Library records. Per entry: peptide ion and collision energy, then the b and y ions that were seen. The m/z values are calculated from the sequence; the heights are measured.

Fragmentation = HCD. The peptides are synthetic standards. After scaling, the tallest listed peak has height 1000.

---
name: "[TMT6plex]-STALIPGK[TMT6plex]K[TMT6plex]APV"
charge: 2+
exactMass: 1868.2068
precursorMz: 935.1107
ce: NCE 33
mz_array: [317.20, 418.25, 489.29, 577.89, 602.37, 613.90, 634.43, 643.43, 690.97, 715.46, 777.01, 792.53, 828.04, 1154.77, 1226.79, 1267.85, 1380.93, 1451.97]
intensity_array: [80, 80, 210, 310, 630, 30, 60, 60, 40, 890, 40, 350, 740, 1000, 40, 120, 50, 50]
label: ["b1", "b2", "b3", "y7^2", "b4", "b8^2", "y8^2", "y4", "y9^2", "b5", "y11^2", "b9^2", "b10^2", "y7", "b8", "y8", "y9", "y10"]

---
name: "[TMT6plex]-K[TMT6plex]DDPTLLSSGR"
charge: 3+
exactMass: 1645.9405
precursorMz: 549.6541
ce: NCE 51
mz_array: [175.12, 232.14, 294.22, 319.17, 351.73, 406.20, 409.24, 457.77, 508.29, 519.29, 632.37, 702.46, 733.42, 817.48, 830.47, 945.50]
intensity_array: [470, 90, 40, 100, 430, 160, 1000, 70, 90, 140, 80, 40, 60, 60, 620, 30]
label: ["y1", "y2", "b1^2", "y3", "b2^2", "y4", "b3^2", "b4^2", "b5^2", "y5", "y6", "b2", "y7", "b3", "y8", "y9"]

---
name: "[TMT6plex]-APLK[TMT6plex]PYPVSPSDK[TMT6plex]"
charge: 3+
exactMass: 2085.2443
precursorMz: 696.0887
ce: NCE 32
mz_array: [301.21, 338.20, 376.28, 381.71, 398.26, 434.80, 479.77, 483.33, 491.30, 511.34, 564.86, 578.33, 609.83, 613.39, 662.92, 675.39, 706.44, 762.42, 788.46, 798.48, 845.00, 856.00, 861.49, 868.60, 893.53, 958.54, 1121.60, 1128.72, 1218.66, 1324.84, 1411.87]
intensity_array: [440, 70, 420, 30, 20, 640, 70, 50, 50, 50, 1000, 80, 10, 60, 450, 520, 350, 500, 80, 20, 20, 200, 90, 110, 560, 520, 40, 80, 310, 20, 30]
label: ["b1", "y4^2", "y1", "y5^2", "b2", "b4^2", "y7^2", "b5^2", "y2", "b3", "b6^2", "y3", "y9^2", "b7^2", "b8^2", "y4", "b9^2", "y5", "y10^2", "b11^2", "y11^2", "b12^2", "y6", "b4", "y12^2", "y7", "y8", "b6", "y9", "b8", "b9"]

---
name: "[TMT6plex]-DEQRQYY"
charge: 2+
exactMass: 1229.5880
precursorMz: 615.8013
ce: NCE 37
mz_array: [182.08, 345.14, 345.20, 379.70, 443.73, 474.24, 525.26, 602.30, 757.36, 886.41]
intensity_array: [1000, 240, 540, 690, 350, 760, 430, 530, 540, 700]
label: ["y1", "y2", "b1", "b4^2", "b5^2", "b2", "b6^2", "b3", "y5", "y6"]

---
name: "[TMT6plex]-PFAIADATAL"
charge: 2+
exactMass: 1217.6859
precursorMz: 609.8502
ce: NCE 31
mz_array: [132.10, 203.14, 545.33, 658.41, 729.45, 844.48, 915.51, 1016.56]
intensity_array: [190, 360, 650, 1000, 450, 860, 460, 230]
label: ["y1", "y2", "b3", "b4", "b5", "b6", "b7", "b8"]

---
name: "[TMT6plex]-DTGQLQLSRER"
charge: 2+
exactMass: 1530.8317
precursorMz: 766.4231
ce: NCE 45
mz_array: [175.12, 304.16, 345.20, 394.72, 446.24, 460.26, 503.27, 543.80, 547.29, 594.33, 614.85, 631.32, 660.38, 679.37, 744.41, 788.44, 872.47, 901.52, 985.55, 1072.58, 1086.60, 1187.65]
intensity_array: [630, 190, 740, 10, 170, 40, 330, 20, 40, 90, 60, 1000, 20, 30, 420, 20, 400, 30, 160, 60, 20, 40]
label: ["y1", "y2", "b1", "y6^2", "b2", "y3", "b3", "y9^2", "y4", "y10^2", "b9^2", "b4", "y5", "b10^2", "b5", "y6", "b6", "y7", "b7", "b8", "y9", "y10"]

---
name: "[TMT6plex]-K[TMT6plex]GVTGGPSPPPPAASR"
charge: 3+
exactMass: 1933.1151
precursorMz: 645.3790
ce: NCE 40
mz_array: [175.12, 251.14, 262.15, 294.22, 299.67, 322.73, 333.19, 348.20, 372.26, 396.72, 404.23, 422.79, 451.30, 479.81, 501.28, 528.33, 571.85, 587.43, 598.33, 620.38, 644.45, 645.84, 668.90, 695.38, 743.52, 792.44, 801.47, 844.57, 879.47, 901.59, 958.61, 976.52, 1033.54, 1055.66, 1090.56, 1142.69, 1191.61, 1290.68, 1347.70]
intensity_array: [220, 50, 40, 50, 320, 130, 30, 280, 190, 220, 40, 190, 300, 950, 300, 150, 1000, 130, 700, 60, 90, 30, 10, 930, 110, 720, 40, 70, 200, 120, 320, 140, 80, 20, 150, 150, 120, 20, 80]
label: ["y1", "y5^2", "y2", "b1^2", "y6^2", "b2^2", "y3", "y7^2", "b3^2", "y8^2", "y4", "b4^2", "b5^2", "b6^2", "y5", "b7^2", "b8^2", "b1", "y6", "b9^2", "b2", "y14^2", "b10^2", "y7", "b3", "y8", "b13^2", "b4", "y9", "b5", "b6", "y10", "y11", "b7", "y12", "b8", "y13", "y14", "y15"]

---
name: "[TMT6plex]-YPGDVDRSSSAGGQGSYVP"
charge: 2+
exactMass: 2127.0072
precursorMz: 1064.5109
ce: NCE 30
mz_array: [116.07, 215.14, 393.23, 662.33, 803.89, 832.40, 875.91, 876.43, 957.45, 1006.98, 1032.53, 1252.59, 1466.69, 1735.79]
intensity_array: [40, 30, 400, 150, 50, 40, 200, 210, 680, 1000, 20, 70, 60, 80]
label: ["y1", "y2", "b1", "b4", "b14^2", "b15^2", "b16^2", "b6", "b17^2", "b18^2", "b7", "y13", "y15", "y18"]

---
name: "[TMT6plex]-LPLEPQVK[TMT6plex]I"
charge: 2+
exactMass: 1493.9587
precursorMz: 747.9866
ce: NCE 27
mz_array: [343.25, 407.27, 440.31, 489.36, 553.39, 576.86, 588.43, 682.43, 813.54, 907.55, 942.58, 1006.61, 1055.67, 1152.72]
intensity_array: [1000, 10, 10, 70, 30, 210, 20, 480, 350, 10, 30, 20, 10, 610]
label: ["b1", "y5^2", "b2", "y2", "b3", "y8^2", "y3", "b4", "y5", "b6", "y6", "b7", "y7", "y8"]

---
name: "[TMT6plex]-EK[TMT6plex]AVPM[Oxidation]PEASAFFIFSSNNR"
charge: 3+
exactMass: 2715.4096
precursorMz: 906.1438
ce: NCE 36
mz_array: [175.12, 289.16, 358.74, 359.21, 394.26, 403.20, 443.79, 490.24, 492.32, 565.84, 577.27, 614.36, 678.88, 714.40, 716.47, 724.34, 757.92, 787.51, 793.44, 837.42, 866.97, 886.58, 940.51, 984.49, 1114.10, 1130.66, 1131.56, 1202.60, 1271.66, 1289.63, 1360.66, 1489.71, 1586.76]
intensity_array: [150, 20, 70, 40, 410, 20, 1000, 70, 180, 410, 140, 20, 220, 150, 110, 330, 140, 390, 110, 260, 60, 680, 40, 380, 40, 120, 440, 270, 110, 380, 290, 50, 340]
label: ["y1", "y2", "b2^2", "b1", "b3^2", "y3", "b4^2", "y4", "b5^2", "b6^2", "y5", "b7^2", "b8^2", "b9^2", "b2", "y6", "b10^2", "b3", "b11^2", "y7", "b12^2", "b4", "b13^2", "y8", "b16^2", "b6", "y9", "y10", "b19^2", "y11", "y12", "y13", "y14"]

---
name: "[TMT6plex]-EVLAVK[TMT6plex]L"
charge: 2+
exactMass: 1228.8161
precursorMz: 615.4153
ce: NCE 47
mz_array: [132.10, 359.21, 458.28, 489.36, 571.37, 588.43, 642.40, 659.47, 741.47, 772.55, 871.62]
intensity_array: [20, 1000, 660, 290, 660, 140, 600, 150, 140, 90, 60]
label: ["y1", "b1", "b2", "y2", "b3", "y3", "b4", "y4", "b5", "y5", "y6"]

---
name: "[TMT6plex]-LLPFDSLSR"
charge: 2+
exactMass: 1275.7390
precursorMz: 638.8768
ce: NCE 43
mz_array: [175.12, 262.15, 343.25, 375.24, 411.21, 456.34, 462.27, 553.39, 577.29, 700.46, 724.36, 815.49, 821.42, 902.52, 934.50]
intensity_array: [410, 70, 1000, 40, 20, 740, 970, 10, 60, 50, 50, 220, 310, 100, 110]
label: ["y1", "y2", "b1", "y3", "y7^2", "b2", "y4", "b3", "y5", "b4", "y6", "b5", "y7", "b6", "y8"]

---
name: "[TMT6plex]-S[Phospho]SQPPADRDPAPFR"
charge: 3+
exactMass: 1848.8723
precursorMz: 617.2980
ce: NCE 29
mz_array: [175.12, 397.17, 419.24, 429.73, 484.20, 571.29, 587.33, 612.26, 619.82, 632.28, 683.85, 702.36, 716.33, 727.36, 838.39, 992.43]
intensity_array: [140, 60, 30, 170, 10, 30, 1000, 280, 400, 730, 20, 20, 60, 60, 20, 20]
label: ["y1", "b1", "y3", "y7^2", "b2", "y10^2", "y5", "b3", "y11^2", "b9^2", "y12^2", "y6", "b11^2", "y13^2", "b13^2", "b7"]

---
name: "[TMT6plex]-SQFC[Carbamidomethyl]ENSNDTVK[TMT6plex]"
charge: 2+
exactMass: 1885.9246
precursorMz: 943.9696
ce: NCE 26
mz_array: [317.20, 376.28, 445.26, 475.34, 576.39, 592.33, 691.42, 752.36, 805.46, 881.40, 892.49, 995.45, 1006.54, 1082.48, 1135.58, 1196.52, 1295.61, 1311.55, 1412.59, 1442.68, 1511.66, 1570.74]
intensity_array: [180, 740, 290, 150, 1000, 230, 60, 120, 70, 230, 140, 140, 220, 60, 110, 70, 200, 800, 130, 120, 250, 60]
label: ["b1", "y1", "b2", "y2", "y3", "b3", "y4", "b4", "y5", "b5", "y6", "b6", "y7", "b7", "y8", "b8", "y9", "b9", "b10", "y10", "b11", "y11"]